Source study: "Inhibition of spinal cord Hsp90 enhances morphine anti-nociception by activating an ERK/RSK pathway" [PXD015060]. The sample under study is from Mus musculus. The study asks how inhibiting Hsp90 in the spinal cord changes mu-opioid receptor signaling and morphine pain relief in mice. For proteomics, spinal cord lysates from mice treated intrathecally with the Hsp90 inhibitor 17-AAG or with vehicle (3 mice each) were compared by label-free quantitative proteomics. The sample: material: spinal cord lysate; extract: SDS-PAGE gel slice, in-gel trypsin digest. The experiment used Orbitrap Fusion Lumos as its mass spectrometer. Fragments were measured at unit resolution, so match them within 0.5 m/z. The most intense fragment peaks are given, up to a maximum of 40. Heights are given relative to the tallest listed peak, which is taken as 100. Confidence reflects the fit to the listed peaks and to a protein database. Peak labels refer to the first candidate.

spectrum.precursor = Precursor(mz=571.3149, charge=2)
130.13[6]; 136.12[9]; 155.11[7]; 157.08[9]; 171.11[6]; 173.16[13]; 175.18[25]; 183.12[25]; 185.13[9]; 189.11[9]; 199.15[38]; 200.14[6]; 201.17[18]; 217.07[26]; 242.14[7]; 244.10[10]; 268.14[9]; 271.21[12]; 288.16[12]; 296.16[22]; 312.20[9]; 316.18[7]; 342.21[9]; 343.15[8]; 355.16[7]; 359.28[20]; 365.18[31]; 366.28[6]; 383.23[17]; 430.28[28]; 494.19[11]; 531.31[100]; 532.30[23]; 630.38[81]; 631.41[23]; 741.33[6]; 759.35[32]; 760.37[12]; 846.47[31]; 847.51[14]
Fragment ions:
y5 531.31
y6 630.38
y7 759.35
y8 846.47
b4-H2O 365.18
y4 430.28
y1 175.18
b2 183.12
y5 13C 532.30
y6 13C 631.41
b3 296.16
y3 359.28
b4 383.23
y8 13C 847.51
y2 288.16
y2-NH3 271.21
y7 13C 760.37
b5-H2O 494.19
y3-NH3 342.21
a3 268.14
y1-H2O 157.08
a4 355.16
a2 155.11
y6^2+ 316.18
y7-H2O 741.33
Hits: {"[-17.0265]-QALSEVTAALR": "secure, 99%"}
Matched intensity: 76%; Backbone bonds with an ion: 9 of 10; Taxon: Mus musculus; Measured neutral mass: 1140.615 Da